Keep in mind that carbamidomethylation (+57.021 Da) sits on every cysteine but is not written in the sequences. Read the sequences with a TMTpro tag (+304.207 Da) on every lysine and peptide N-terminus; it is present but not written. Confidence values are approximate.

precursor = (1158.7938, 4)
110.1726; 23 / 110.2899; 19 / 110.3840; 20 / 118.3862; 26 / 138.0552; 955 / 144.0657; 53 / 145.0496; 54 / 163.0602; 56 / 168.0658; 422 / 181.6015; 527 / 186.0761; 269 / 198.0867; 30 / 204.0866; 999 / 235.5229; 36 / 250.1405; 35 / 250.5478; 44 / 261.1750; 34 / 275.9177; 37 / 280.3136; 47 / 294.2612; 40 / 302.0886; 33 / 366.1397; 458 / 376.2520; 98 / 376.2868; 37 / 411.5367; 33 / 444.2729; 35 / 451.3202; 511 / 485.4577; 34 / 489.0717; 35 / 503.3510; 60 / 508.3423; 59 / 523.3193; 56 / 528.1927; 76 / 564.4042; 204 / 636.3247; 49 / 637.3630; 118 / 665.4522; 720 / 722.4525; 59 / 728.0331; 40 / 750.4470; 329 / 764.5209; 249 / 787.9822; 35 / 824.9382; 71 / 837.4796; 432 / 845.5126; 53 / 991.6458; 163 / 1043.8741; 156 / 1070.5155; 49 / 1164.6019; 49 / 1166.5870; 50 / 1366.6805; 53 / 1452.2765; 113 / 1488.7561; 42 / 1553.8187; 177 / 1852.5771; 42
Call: AFNISPNDTSSGSCGINLVTLK, glycosylated (about 1728 Da of glycan, composition uncertain), taking the precursor as the M+1 isotope peak, 0.90
Precursor neutral mass: 4631.146 Da
Peak identities:
- 138.0552: HexNAc fragment oxonium
- 144.0657: HexNAc fragment oxonium
- 168.0658: HexNAc-2H2O oxonium
- 186.0761: HexNAc-H2O oxonium
- 204.0866: HexNAc oxonium
- 366.1397: HexHexNAc oxonium
- 376.2520: b1
- 451.3202: y1
- 523.3193: b2
- 528.1927: Hex2HexNAc oxonium
- 564.4042: y2
- 637.3630: b3
- 665.4522: y3
- 722.4525: a4
- 750.4470: b4
- 764.5209: y4
- 837.4796: b5
- 991.6458: y6
- 1452.2765: Y0++
- 1553.8187: Y1++

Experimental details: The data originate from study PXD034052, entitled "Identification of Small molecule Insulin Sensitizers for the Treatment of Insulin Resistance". Sample from Mus musculus. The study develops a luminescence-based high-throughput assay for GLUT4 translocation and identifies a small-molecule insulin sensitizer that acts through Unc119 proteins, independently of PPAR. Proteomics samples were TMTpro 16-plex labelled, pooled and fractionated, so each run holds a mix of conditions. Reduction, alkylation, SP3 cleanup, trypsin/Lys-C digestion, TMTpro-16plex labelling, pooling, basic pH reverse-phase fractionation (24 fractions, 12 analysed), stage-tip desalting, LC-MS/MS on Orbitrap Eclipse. Protease: trypsin. Mass spectrometer: Orbitrap Eclipse. Fragmentation method: HCD.